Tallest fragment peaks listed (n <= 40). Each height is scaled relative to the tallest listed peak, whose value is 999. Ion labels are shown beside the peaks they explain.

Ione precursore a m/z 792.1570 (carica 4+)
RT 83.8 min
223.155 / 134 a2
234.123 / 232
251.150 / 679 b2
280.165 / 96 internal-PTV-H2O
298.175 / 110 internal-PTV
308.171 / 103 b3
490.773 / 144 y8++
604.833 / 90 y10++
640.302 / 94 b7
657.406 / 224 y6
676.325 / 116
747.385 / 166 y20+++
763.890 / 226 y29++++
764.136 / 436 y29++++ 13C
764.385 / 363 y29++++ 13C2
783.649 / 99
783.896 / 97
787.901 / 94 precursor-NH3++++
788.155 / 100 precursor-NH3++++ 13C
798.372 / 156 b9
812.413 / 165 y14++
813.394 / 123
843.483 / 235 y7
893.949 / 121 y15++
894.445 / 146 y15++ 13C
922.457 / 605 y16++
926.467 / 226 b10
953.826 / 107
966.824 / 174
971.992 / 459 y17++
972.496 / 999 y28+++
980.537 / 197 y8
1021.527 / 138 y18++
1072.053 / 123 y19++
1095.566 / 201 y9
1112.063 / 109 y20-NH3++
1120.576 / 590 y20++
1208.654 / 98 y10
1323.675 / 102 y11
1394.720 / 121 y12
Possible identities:
1. IHGSSGTTGKPTVVGYTQADIDHWANLIAR 0.99
Modifications: none
Molecular formula: C139H217N41O44
Theoretical neutral mass: 3164.6003 Da
Share of listed intensity explained: 89%
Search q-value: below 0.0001
From protein: Phenylacetate-coenzyme A ligase (Pden_4801, A1BBG8)
Protein positions: 94-123
Neutral mass: 3164.599 Da
Residues the ladder does not order: S4-T7, T8-G9, T17-Q18, A25-R30

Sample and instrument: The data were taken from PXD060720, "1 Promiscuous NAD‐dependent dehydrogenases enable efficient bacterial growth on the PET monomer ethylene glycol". The sample was prepared from Paracoccus denitrificans SD1. The sample: material: cells. Cleavage enzyme: trypsin. Mass spectrometer Orbitrap Exploris 480, fragmentation HCD.